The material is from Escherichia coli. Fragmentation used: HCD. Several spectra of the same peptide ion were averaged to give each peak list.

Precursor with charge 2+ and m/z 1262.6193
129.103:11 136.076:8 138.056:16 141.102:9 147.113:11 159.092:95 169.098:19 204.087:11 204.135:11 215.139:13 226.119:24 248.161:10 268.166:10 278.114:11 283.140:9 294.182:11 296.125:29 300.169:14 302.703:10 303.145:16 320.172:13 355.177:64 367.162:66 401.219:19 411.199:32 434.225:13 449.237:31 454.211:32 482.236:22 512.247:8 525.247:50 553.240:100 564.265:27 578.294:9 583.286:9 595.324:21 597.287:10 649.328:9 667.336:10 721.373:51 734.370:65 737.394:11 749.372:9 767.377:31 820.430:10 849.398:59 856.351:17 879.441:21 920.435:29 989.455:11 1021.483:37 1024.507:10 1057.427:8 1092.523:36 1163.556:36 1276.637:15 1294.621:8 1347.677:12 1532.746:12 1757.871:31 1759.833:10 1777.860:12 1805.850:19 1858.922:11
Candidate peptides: {"Q(pyro)SPAWLTPQGQALAATAN(deam)GIDSNTK": "firm"}
Formula: C109H170N30O39
Calculated monoisotopic mass: 2523.2241 Da
Cleavages seen: 18 of 24
Annotation:
- 129.103: y1-H2O+
- 141.102: PA-CO internal
- 147.113: y1+
- 159.092: W immonium
- 169.098: PA internal
- 215.139: LT internal
- 226.119: PQ internal
- 248.161: y2+
- 278.114: b3-H2O+
- 283.140: PQG internal
- 296.125: b3+
- 300.169: WL internal
- 355.177: PAW internal
- 367.162: b4+
- 401.219: WLT internal
- 411.199: PQGQ internal
- 449.237: y4+
- 482.236: PQGQA internal
- 525.247: a5+
- 553.240: b5+
- 564.265: y5+
- 595.324: PQGQAL internal
- 734.370: y7+
- 767.377: b7+
- 849.398: y8+
- 879.441: y18++
- 920.435: y9+
- 1021.483: y10+
- 1092.523: y11+
- 1163.556: y12+
- 1276.637: y13+
- 1347.677: y14+
- 1532.746: y16+
- 1757.871: y18+
- 1858.922: y19+